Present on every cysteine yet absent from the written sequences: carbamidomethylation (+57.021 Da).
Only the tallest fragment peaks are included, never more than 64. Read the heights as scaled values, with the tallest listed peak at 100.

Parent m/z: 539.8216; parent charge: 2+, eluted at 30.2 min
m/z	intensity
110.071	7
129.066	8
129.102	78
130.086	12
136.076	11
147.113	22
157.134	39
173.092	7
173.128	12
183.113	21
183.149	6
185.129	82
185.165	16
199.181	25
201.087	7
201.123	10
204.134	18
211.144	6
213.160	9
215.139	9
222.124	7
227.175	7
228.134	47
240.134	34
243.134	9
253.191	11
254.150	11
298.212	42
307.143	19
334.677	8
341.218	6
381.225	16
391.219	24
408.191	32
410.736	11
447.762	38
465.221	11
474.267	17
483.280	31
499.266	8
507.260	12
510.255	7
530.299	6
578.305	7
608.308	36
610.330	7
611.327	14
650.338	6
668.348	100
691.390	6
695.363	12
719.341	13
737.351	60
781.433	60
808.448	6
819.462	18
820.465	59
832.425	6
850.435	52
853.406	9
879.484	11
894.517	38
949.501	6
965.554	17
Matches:
* IALIGHNGVGK, probability 99%
Molecular formula: C48H83N15O13 | Theoretical neutral mass: 1077.6295 Da | Error: -0.8 ppm | Explained intensity: 50%
Peak annotations:
* 110.071 = H immonium
* 129.102 = y1-H2O
* 130.086 = y1-NH3
* 147.113 = y1
* 157.134 = a2
* 185.129 = b2
* 199.181 = LI-CO internal
* 204.134 = y2
* 227.175 = LI internal
* 298.212 = b3
* 334.677 = y7²⁺
* 391.219 = y8²⁺
* 447.762 = y9²⁺
* 474.267 = y5
* 483.280 = y10²⁺
* 611.327 = y6
* 668.348 = y7
* 781.433 = y8
* 894.517 = y9
* 965.554 = y10

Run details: The study's record names Sulfurospirillum multivorans and Sulfurospirillum cavolei NBRC 109482. Sample conditions: material: cells; extract: crude extract, short SDS gel cleanup. Peptides were produced with trypsin as the protease. The measurements used Orbitrap Fusion as the mass spectrometer and HCD for fragmentation.